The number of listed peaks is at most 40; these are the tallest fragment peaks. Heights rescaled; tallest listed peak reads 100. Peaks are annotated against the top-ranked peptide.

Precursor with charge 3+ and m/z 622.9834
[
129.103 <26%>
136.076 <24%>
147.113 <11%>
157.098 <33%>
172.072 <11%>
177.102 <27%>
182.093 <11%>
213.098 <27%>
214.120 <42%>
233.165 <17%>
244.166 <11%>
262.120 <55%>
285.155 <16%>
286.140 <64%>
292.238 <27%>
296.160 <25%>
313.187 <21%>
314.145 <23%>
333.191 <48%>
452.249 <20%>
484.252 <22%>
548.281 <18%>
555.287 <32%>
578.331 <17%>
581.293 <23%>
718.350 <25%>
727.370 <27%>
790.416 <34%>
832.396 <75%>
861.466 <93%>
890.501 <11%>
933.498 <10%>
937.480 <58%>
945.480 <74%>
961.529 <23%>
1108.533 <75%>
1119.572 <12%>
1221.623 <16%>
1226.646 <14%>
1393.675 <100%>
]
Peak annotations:
129.103	a2
136.076	immonium Y
147.113	y1
157.098	b2
214.120	b3
262.120	int. GGF
286.140	int. IGD
452.249	y4
581.293	y5
718.350	y6
832.396	y7
945.480	y8
1108.533	y9
1221.623	y10
1393.675	y12
Candidate: VGGFIGDLYINHESFAK (firm)
Modifications: none; Formula: C87H127N21O25; Monoisotopic mass: 1865.9312 Da; Error: -1.5 ppm; Cleavages seen: 11 of 16; Precursor neutral mass: 1865.928 Da; Residues whose order the peaks leave open: V1-G2, F4-I5, G6-D7, S14-A16

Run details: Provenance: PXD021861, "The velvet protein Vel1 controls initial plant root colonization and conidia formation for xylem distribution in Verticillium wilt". Source species: Verticillium dahliae JR2. Sample details: strain: JR2; material: mycelium; medium: potato dextrose medium; time: 72 h growth; extract: GFP-Trap affinity pull-down. Digestion: trypsin. What were the spectra measured on? Q Exactive HF. Fragments with a clear isotope pattern were recalculated as singly charged ions.